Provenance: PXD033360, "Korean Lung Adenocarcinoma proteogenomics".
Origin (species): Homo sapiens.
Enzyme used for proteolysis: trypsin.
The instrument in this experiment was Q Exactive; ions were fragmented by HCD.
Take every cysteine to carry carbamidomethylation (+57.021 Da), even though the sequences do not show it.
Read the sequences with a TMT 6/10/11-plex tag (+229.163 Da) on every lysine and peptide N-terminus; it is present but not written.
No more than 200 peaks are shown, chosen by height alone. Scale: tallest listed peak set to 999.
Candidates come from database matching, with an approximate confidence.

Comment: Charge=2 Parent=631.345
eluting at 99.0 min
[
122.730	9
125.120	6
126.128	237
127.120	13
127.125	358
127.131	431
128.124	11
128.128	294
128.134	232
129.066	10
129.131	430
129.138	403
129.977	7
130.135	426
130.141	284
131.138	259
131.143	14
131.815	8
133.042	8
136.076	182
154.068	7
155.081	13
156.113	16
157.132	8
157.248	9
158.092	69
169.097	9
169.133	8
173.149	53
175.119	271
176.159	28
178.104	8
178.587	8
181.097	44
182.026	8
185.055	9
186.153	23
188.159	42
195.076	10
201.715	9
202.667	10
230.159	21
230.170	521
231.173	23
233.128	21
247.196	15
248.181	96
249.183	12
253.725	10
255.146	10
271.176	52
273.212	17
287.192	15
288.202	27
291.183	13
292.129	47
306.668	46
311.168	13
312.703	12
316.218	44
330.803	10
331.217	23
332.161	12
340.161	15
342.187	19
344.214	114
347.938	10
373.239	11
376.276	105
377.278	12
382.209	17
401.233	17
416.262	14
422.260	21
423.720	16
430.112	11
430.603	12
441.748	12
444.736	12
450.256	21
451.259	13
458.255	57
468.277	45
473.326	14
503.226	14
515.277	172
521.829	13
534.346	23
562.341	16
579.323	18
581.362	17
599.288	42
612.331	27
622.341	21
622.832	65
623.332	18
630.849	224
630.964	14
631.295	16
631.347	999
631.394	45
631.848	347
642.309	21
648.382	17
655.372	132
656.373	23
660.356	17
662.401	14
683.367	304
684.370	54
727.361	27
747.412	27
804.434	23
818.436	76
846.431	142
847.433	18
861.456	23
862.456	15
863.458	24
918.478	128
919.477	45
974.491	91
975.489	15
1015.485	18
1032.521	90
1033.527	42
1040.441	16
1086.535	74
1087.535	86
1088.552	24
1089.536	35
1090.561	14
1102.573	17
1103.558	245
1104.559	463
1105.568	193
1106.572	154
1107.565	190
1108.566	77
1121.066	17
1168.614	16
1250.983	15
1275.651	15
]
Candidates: {"NGGGPAYQLR": "very strong"}
Molecular formula: C52[13C]4H89N16[15N]O16
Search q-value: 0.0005
From protein: Pleckstrin homology domain-containing family A member 6 (PLEKHA6, Q9Y2H5)
Protein's organism: Homo sapiens
Precursor neutral mass: 1260.675 Da
Residues the ladder does not order: none
Fragment ions: 126.128 = tag reporter; 127.120 = tag reporter; 127.125 = tag reporter; 127.131 = tag reporter; 128.124 = tag reporter; 128.128 = tag reporter; 128.134 = tag reporter; 129.131 = tag reporter; 129.138 = tag reporter; 130.135 = tag reporter; 130.141 = tag reporter; 131.138 = tag reporter; 131.143 = tag reporter; 136.076 = imm(Y); 158.092 = y(1)-NH3; 175.119 = y(1); 230.170 = intact tag; 231.173 = intact tag iso1; 271.176 = y(2)-NH3; 288.202 = y(2); 316.218 = a(1); 332.161 = internal-PAY; 344.214 = b(1); 373.239 = a(2); 401.233 = b(2); 416.262 = y(3); 458.255 = b(3); 515.277 = b(4); 579.323 = y(4); 612.331 = b(5); 622.341 = p-H2O++; 622.832 = p-NH3++; 623.332 = p-NH3++ iso1; 631.347 = p++; 631.848 = p++ iso1; 655.372 = a(6); 656.373 = a(6) iso1; 683.367 = b(6); 684.370 = b(6) iso1; 747.412 = y(6); 804.434 = y(7); 818.436 = a(7); 846.431 = b(7); 847.433 = b(7) iso1; 861.456 = y(8); 862.456 = y(8) iso1; 918.478 = y(9); 919.477 = y(9) iso1; 974.491 = b(8); 975.489 = b(8) iso1